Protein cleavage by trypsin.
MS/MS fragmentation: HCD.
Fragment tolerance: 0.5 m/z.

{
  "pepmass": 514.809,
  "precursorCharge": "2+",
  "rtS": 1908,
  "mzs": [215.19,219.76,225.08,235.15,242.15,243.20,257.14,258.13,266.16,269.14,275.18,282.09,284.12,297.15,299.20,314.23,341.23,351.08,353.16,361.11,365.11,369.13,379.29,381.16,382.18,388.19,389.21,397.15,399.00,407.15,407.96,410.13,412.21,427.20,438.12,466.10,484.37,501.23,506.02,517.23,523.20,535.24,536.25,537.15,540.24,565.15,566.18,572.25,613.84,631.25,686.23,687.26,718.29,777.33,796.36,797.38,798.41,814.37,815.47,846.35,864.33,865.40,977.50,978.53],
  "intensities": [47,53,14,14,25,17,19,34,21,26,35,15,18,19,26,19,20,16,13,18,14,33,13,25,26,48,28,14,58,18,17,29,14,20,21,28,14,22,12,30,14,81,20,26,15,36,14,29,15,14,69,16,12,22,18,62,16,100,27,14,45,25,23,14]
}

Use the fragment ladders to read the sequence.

The precursor has m/z 514.809 and charge 2+, which gives a neutral mass of 1027.603 Da.

y ladder (C-terminus first), start = water + proton (19.018):
y2 275.18: +256.16 = a mass that would fit K/Q + K/Q
y3 388.19: +113.01 = L/I
y4 501.23: +113.04 = L/I
y5 572.25: +71.02 = A
y6 686.23: +113.98 = N
y7 814.37: +128.14 = K/Q
Between the last y ion and the whole peptide (MH+): 214.24 = a gap that may be D + V, or L/I + T (this step gives no order)

So far the sequence reads {214.24}(K/Q)NALL{256.16}, with masses in place of the unread parts. Leu and Ile weigh the same, so both are written L.

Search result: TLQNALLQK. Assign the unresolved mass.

The gap of 214.24 is TL, calculated 214.132.
The gap of 256.16 is QK, calculated 256.154.
Whole peptide: calculated 1027.603 Da, measured 1027.603.

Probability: 0.99
Peak identities:
* 215.19 = b2+
* 257.14 = y2-H2O+
* 275.18 = y2+
* 388.19 = y3+
* 501.23 = y4+
* 506.02 = parent-H2O++
* 572.25 = y5+
* 686.23 = y6+
* 687.26 = y6+ isotope
* 814.37 = y7+
* 815.47 = y7+ isotope
* 864.33 = b8-H2O+